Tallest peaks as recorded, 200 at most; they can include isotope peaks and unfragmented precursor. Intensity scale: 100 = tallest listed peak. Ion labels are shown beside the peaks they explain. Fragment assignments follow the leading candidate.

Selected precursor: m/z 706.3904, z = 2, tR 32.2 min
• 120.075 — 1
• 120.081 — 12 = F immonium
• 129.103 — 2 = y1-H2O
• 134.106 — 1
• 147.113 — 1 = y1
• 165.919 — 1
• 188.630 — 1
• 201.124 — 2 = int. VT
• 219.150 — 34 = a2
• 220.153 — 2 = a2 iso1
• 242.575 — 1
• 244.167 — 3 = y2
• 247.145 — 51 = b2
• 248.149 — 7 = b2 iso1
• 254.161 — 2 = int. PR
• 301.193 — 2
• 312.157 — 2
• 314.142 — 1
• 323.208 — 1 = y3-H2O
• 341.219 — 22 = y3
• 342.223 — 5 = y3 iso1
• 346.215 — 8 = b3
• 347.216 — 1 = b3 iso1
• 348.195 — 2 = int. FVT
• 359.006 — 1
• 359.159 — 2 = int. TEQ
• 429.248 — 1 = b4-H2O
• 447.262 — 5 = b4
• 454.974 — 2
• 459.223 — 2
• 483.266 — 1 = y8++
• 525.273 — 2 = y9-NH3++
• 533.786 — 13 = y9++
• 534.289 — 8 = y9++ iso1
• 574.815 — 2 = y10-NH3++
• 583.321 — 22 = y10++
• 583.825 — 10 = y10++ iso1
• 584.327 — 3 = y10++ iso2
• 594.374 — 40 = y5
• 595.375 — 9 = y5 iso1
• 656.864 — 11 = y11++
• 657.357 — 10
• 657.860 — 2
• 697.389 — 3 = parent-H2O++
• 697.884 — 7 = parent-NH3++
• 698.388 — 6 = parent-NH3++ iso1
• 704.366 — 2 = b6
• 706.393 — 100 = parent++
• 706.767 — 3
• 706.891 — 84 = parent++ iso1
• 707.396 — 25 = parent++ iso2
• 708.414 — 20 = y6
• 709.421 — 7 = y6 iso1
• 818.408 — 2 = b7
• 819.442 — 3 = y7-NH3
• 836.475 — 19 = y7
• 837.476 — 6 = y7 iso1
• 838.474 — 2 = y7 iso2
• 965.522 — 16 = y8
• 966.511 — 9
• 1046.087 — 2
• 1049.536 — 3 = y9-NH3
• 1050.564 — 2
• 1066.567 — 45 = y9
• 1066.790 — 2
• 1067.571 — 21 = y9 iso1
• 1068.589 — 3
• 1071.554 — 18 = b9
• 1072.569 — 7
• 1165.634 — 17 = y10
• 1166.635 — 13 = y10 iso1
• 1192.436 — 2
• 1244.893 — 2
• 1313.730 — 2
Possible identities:
  VFVTEQNPRPPK: confident, 99%
Mods: none
Elemental formula: C64H102N18O18
Monoisotopic mass: 1410.7619 Da
Bonds covered: 10 of 11
Protein match: Signal-regulatory protein delta (SIRPD, Q9H106)
Position in protein: 137-148
Organism: Homo sapiens

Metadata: Organism: Homo sapiens. Method used for fragmentation: HCD.